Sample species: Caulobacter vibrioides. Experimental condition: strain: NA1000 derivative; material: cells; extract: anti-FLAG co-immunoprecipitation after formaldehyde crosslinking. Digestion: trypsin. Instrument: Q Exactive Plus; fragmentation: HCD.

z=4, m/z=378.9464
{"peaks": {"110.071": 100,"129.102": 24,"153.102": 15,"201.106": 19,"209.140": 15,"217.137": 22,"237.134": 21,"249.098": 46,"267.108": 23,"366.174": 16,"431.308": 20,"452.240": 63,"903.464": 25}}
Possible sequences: {"MIEHVPMEDKRK": "60%", "anything else": "40%"}
Precursor neutral mass: 1511.756 Da
Marked peaks:
H immonium	110.07
y1-H2O	129.10
internal-HV-CO	209.14
a2	217.14
internal-HV	237.13
internal-EH-H2O	249.10
internal-EH	267.11
internal-EHV	366.17
y3	431.31
y7++	452.24
y7	903.46